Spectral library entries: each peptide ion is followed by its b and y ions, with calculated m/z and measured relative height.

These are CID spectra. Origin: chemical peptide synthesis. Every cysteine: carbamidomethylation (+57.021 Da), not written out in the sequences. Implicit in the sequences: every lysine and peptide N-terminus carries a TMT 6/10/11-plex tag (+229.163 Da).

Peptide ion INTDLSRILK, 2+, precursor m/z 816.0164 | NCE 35
[673.372]=100 [b4]
[958.661]=93 [y6]
[376.276]=83 [y1]
[489.360]=42 [y2]
[786.456]=38 [b5]
[1288.779]=37 [y9]
[479.834]=33 [y6 2+]
[1255.757]=33 [b9]
[1142.673]=24 [b8]
[602.444]=23 [y3]
[343.254]=13 [b1]
[515.298]=13 [b7 2+]
[758.545]=13 [y4]
[1029.589]=13 [b7]
[628.382]=12 [b9 2+]
[845.577]=10 [y5]
[1073.688]=10 [y7]
[1174.736]=10 [y8]
[457.297]=8 [b2]
[644.893]=7 [y9 2+]
[873.488]=7 [b6]
[558.345]=5 [b3]
[537.348]=3 [y7 2+]
[571.840]=3 [b8 2+]
[587.871]=3 [y8 2+]

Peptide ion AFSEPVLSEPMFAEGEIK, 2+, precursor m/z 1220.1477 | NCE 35
[1250.665]=100 [y9]
[664.350]=69 [b4]
[1189.630]=63 [b9]
[1775.945]=56 [y14]
[1466.740]=43 [y11]
[973.556]=40 [b7]
[860.472]=37 [b6]
[675.424]=24 [y4]
[1579.824]=24 [y12]
[875.504]=21 [y6]
[1060.588]=20 [b8]
[1379.708]=20 [y10]
[535.308]=17 [b3]
[1022.572]=14 [y7]
[448.276]=13 [b2]
[761.403]=13 [b5]
[489.360]=12 [y2]
[804.466]=12 [y5]
[1764.872]=10 [b14]
[376.276]=8 [y1]
[1564.792]=7 [b12]
[1992.020]=7 [y16]
[1153.612]=6 [y8]
[1417.724]=6 [b11]
[1635.829]=6 [b13]
[1950.936]=6 [b16]
[618.402]=4 [y3]
[1678.892]=4 [y13]
[1904.988]=4 [y15]
[1070.048]=3 [y17 2+]
[888.476]=2 [y14 2+]
[1286.683]=2 [b10]

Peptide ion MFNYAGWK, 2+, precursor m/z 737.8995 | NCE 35
[619.377]=100 [y3]
[690.414]=74 [y4]
[376.276]=65 [y1]
[1114.588]=64 [y7]
[622.322]=61 [b3]
[361.211]=58 [b1]
[785.385]=56 [b4]
[856.422]=51 [b5]
[967.520]=47 [y6]
[508.279]=38 [b2]
[853.477]=38 [y5]
[913.444]=33 [b6]
[562.355]=25 [y2]
[1099.523]=23 [b7]

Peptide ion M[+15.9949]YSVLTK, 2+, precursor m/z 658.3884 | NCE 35
[627.301]=100 [b3]
[590.407]=13 [y3]
[939.571]=11 [y6]
[376.276]=10 [y1]
[477.323]=10 [y2]
[776.508]=9 [y5]
[377.206]=8 [b1]
[940.501]=8 [b6]
[726.369]=7 [b4]
[839.453]=6 [b5]
[689.476]=5 [y4]
[540.269]=3 [b2]

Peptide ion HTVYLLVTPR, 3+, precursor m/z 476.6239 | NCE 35
[422.250]=100 [b5 2+]
[585.372]=38 [y5]
[365.708]=31 [b4 2+]
[373.219]=25 [y3]
[567.345]=21 [b3]
[528.326]=20 [b7 2+]
[730.409]=15 [b4]
[472.288]=14 [y4]
[843.493]=14 [b5]
[431.263]=11 [y7 2+]
[861.519]=11 [y7]
[284.176]=8 [b3 2+]
[698.456]=8 [y6]
[578.850]=6 [b8 2+]
[272.172]=5 [y2]
[349.732]=5 [y6 2+]
[367.229]=3 [b1]
[175.119]=2 [y1]
[293.190]=2 [y5 2+]
[468.277]=2 [b2]
[627.376]=1 [b9 2+]

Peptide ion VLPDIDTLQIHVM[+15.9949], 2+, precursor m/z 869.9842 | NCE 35
[737.927]=100 [b11 2+]
[787.461]=71 [b12 2+]
[1337.788]=38 [b10]
[1224.704]=21 [b9]
[654.402]=20 [b4]
[442.323]=19 [b2]
[882.513]=17 [b6]
[1297.646]=15 [y11]
[402.181]=12 [y3]
[329.239]=9 [b1]
[1085.566]=9 [y9]
[857.455]=8 [y7]
[983.561]=7 [b7]
[1096.645]=7 [b8]
[767.486]=6 [b5]
[515.265]=4 [y4]
[1410.730]=4 [y12]
[643.323]=3 [y5]
[705.869]=2 [y12 2+]
[756.407]=2 [y6]
[972.482]=2 [y8]
[1474.847]=2 [b11]
[265.122]=1 [y2]

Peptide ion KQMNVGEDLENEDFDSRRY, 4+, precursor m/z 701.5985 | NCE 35
[680.868]=100 [b8 2+]
[980.988]=59 [b13 2+]
[722.329]=53 [y11 2+]
[801.932]=44 [b10 2+]
[422.209]=42 [y6 2+]
[291.161]=34 [y4 2+]
[601.265]=29 [y9 2+]
[1112.036]=25 [b15 2+]
[737.410]=22 [b9 2+]
[858.953]=20 [b11 2+]
[623.355]=19 [b7 2+]
[480.789]=17 [b4 2+]
[872.874]=17 [y14 2+]
[479.723]=15 [y7 2+]
[923.474]=15 [b12 2+]
[358.247]=14 [b2 2+]
[423.767]=12 [b3 2+]
[530.323]=12 [b5 2+]
[587.428]=8 [b1]
[779.842]=8 [y12 2+]
[822.737]=8 [b17 3+]
[922.408]=8 [y15 2+]
[979.430]=8 [y16 2+]
[558.834]=7 [b6 2+]
[665.787]=7 [y10 2+]
[1245.703]=7 [b7]
[581.315]=5 [y4]
[960.570]=5 [b4]
[1044.950]=5 [y17 2+]
[294.218]=3 [b1 2+]
[338.182]=3 [y2]
[494.283]=3 [y3]
[544.244]=3 [y8 2+]
[615.275]=3 [y15 3+]
[653.289]=3 [y16 3+]
[715.487]=3 [b2]
[843.411]=3 [y6]
[844.363]=3 [y13 2+]
[846.527]=3 [b3]
[874.771]=3 [b18 3+]
[1059.639]=3 [b5]
[401.179]=2 [y9 3+]
[582.252]=2 [y14 3+]
[1360.729]=2 [b8]

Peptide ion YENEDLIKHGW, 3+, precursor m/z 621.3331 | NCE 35
[732.411]=100 [b8 2+]
[880.389]=46 [b5]
[491.805]=43 [y6 2+]
[399.178]=26 [y3]
[756.435]=22 [y4]
[800.940]=19 [b9 2+]
[993.473]=17 [b6]
[829.451]=11 [b10 2+]
[549.319]=9 [y7 2+]
[378.721]=8 [y4 2+]
[765.362]=8 [b4]
[435.263]=6 [y5 2+]
[522.276]=5 [b2]
[636.319]=5 [b3]
[869.519]=5 [y5]
[1106.557]=5 [b7]
[262.119]=4 [y2]
[393.234]=2 [b1]
[670.862]=2 [y9 2+]
[982.604]=1 [y6]

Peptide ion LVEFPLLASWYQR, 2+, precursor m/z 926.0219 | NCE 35
[1133.610]=100 [y9]
[571.365]=78 [b3]
[1280.679]=60 [y10]
[718.434]=55 [b4]
[1508.790]=46 [y12]
[1409.721]=43 [y11]
[343.254]=29 [b1]
[442.323]=28 [b2]
[810.389]=18 [y6]
[1041.655]=17 [b7]
[1112.692]=17 [b8]
[739.352]=14 [y5]
[1199.724]=9 [b9]
[815.486]=7 [b5]
[928.570]=7 [b6]
[1676.925]=7 [b12]
[652.320]=5 [y4]
[1036.557]=5 [y8]
[1548.866]=4 [b11]
[466.241]=2 [y3]
[1385.803]=1 [b10]

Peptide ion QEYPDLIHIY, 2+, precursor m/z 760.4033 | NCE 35
[613.324]=100 [b8 2+]
[1088.583]=57 [b7]
[669.866]=28 [b9 2+]
[862.414]=16 [b5]
[975.498]=12 [b6]
[432.224]=11 [y3]
[650.335]=5 [b3]
[658.392]=5 [y5]
[487.271]=3 [b2]
[545.308]=2 [y4]
[1033.535]=2 [y8]
[1225.641]=2 [b8]
[870.472]=1 [y7]

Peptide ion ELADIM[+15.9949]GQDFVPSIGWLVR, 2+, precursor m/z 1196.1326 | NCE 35
[927.541]=100 [y8]
[658.361]=63 [b4]
[1173.678]=39 [y10]
[1464.724]=35 [b11]
[771.445]=22 [b5]
[1473.785]=20 [y13]
[1218.587]=15 [b9]
[630.372]=13 [y5]
[1026.609]=13 [y9]
[1733.904]=13 [y15]
[1288.705]=11 [y11]
[1365.656]=10 [b10]
[543.334]=9 [b3]
[472.297]=8 [b2]
[743.456]=8 [y6]
[1620.820]=7 [y14]
[918.480]=6 [b6]
[359.213]=5 [b1]
[1103.560]=5 [b8]
[1416.763]=4 [y12]
[830.488]=3 [y7]
[1848.931]=3 [y16]
[573.351]=2 [y4]
[975.502]=2 [b7]
[1761.893]=2 [b14]
[1919.968]=2 [y17]
[810.914]=1 [y14 2+]
[867.456]=1 [y15 2+]